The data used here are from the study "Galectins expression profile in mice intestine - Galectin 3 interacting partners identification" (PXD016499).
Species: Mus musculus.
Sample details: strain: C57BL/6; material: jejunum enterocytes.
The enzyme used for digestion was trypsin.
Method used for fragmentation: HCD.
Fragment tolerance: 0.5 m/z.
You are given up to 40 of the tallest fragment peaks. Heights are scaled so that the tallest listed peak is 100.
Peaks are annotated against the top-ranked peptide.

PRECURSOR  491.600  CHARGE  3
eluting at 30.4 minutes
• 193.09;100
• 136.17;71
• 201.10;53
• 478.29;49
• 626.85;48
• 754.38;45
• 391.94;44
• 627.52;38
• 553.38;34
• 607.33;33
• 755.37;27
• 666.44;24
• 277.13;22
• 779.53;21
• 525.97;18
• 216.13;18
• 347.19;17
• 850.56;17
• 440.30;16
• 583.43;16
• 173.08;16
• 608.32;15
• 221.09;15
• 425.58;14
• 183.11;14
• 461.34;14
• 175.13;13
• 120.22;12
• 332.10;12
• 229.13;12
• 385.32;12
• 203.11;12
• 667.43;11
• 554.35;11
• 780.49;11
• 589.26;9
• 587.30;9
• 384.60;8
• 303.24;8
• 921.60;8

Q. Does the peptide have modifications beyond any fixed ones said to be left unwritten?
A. No, none.

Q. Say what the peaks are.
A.
y2: 303.24
y3: 440.30
y4: 553.38
y5: 666.44
y6: 779.53
y7: 850.56
y8: 921.60
y8++: 461.34
y9++: 525.97
y10++: 583.43
y11++: 626.85
b2: 221.09
b2-H2O: 203.11
a2: 193.09
immonium Y: 136.17
y4 iso1: 554.35
y5 iso1: 667.43
y6 iso1: 780.49

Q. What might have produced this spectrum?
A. GYSDEAALILHRK
Reliability: 99%

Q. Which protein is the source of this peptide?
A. Alpha-mannosidase 2 (Man2a1, P27046), residues 1065 to 1077.